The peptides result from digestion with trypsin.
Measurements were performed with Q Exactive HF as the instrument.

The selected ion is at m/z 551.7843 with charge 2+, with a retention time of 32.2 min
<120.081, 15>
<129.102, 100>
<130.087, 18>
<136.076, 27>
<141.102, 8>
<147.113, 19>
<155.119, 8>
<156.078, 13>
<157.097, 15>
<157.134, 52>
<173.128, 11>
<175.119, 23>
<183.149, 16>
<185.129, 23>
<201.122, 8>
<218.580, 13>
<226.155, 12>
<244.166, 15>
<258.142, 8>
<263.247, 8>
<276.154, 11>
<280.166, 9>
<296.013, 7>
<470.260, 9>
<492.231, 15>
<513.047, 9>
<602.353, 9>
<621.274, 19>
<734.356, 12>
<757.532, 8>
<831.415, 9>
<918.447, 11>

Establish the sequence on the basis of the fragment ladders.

Precursor (2+) at m/z 551.7843: neutral mass 1101.554 Da.

Stepping through the y ions from the C-terminus, beginning from water plus a proton (19.018):
y1 147.113: +128.095 = K
y2 276.154: +129.041 = E
y4 492.231: +216.077 = a gap that fits C + L/I, or D + T, or E + S (order open)
y5 621.274: +129.043 = E
y6 734.356: +113.082 = L/I
y7 831.415: +97.059 = P
y8 918.447: +87.032 = S
From the final y ion to the whole peptide (MH+): 184.11 = a gap that fits A + L/I (order open)

So far the sequence reads [184.11]SPLE[216.077]EK, with masses in place of the unread parts. L stands for leucine or isoleucine, which have the same mass.

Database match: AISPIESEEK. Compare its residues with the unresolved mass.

The gap of 184.11 is AI, calculated 184.121.
The gap of 216.077 is SE, calculated 216.075.
The peptide's calculated mass is 1101.555 Da.

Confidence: 99%
Peak assignments: 129.10 is y1-H2O, 130.09 is y1-NH3, 147.11 is y1, 157.13 is a2, 185.13 is b2, 244.17 is a3, 258.14 is y2-H2O, 276.15 is y2, 492.23 is y4, 621.27 is y5, 734.36 is y6, 831.42 is y7, 918.45 is y8